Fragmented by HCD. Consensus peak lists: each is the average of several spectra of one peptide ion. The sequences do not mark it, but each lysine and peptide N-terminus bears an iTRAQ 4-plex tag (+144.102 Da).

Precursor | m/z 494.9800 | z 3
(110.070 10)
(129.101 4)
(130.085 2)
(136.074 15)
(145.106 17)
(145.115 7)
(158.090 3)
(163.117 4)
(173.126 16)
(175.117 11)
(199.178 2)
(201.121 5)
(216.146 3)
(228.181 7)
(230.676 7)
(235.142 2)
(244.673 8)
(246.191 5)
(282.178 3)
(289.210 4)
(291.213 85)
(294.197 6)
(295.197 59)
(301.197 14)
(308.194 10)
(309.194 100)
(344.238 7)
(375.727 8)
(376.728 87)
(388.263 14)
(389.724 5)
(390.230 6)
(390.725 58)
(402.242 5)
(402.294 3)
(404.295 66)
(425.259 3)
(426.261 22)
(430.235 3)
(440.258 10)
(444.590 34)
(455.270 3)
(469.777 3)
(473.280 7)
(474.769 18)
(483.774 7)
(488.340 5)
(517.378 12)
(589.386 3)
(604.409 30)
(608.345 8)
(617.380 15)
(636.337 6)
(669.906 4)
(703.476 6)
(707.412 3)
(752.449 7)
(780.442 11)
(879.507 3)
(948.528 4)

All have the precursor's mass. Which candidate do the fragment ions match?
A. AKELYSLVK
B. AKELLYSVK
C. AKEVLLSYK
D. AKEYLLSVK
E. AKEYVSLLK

E
Compare the matched b and y ions: 6 for A, 6 for B, 6 for C, 9 for D and 15 for E.

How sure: high
Fragment assignments: Y immonium 136.074 | whole tag 145.106 | internal SL-CO 173.126 | internal SL 201.121 | b1+ 216.146 | b2++ 244.673 | y1+ 291.213 | y4-NH3++ 294.197 | b3++ 309.194 | b4++ 390.725 | internal KE 402.242 | y2+ 404.295 | y6-NH3++ 425.259 | b5++ 440.258 | b6-H2O++ 474.769 | b6++ 483.774 | b2+ 488.340 | y3+ 517.378 | a3+ 589.386 | y4+ 604.409 | b3+ 617.380 | y5+ 703.476 | a4+ 752.449 | b4+ 780.442 | b5+ 879.507 | b6-H2O+ 948.528